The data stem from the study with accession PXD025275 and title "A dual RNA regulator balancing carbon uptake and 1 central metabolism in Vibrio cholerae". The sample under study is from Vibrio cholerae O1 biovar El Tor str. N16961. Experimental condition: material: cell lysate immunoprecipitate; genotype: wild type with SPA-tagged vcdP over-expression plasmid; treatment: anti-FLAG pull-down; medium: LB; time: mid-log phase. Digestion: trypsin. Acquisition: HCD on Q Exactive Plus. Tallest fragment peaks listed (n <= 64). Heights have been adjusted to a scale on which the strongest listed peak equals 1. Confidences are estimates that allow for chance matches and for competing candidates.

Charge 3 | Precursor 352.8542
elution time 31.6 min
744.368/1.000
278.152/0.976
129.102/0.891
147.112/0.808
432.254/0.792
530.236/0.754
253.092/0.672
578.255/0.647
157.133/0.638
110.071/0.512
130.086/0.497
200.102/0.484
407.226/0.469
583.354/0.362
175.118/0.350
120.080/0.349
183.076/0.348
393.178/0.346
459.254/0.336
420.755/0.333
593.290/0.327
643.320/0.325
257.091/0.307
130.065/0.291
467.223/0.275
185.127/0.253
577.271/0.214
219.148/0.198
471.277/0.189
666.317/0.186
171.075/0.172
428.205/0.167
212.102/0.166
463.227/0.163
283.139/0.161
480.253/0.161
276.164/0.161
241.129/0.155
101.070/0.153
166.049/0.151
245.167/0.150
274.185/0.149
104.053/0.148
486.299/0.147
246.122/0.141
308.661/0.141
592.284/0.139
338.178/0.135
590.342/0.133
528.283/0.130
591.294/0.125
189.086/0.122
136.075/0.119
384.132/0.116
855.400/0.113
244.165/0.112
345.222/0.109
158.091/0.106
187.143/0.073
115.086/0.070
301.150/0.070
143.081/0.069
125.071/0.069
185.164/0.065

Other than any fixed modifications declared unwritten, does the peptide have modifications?
None to report.

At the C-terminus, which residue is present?
Lysine (K)

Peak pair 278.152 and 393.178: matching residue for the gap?
Delta = 115.026; match: aspartate (D) (residue mass 115.027).

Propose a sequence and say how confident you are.
- LAQTIHDMK: almost certain

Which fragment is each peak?
744.368 (y6), 278.152 (y2), 129.102 (y1-H2O), 147.112 (y1), 530.236 (y4), 157.133 (a2), 110.071 (Imm-H), 130.086 (y1-NH3), 393.178 (y3), 643.320 (y5), 467.223 (int TIHD), 185.127 (b2), 428.205 (y7-NH3++), 463.227 (y8-H2O++), 283.139 (int AQT-H2O), 480.253 (int QTIH), 101.070 (Imm-Q), 104.053 (Imm-M), 384.132 (int HDM), 855.400 (y7-NH3), 301.150 (int AQT)

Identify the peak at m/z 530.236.
m/z 530.236 = y4; the last 4 residues (HDMK), charge 1+.

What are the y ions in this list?
y1, y2, y3, y4, y5 and y6.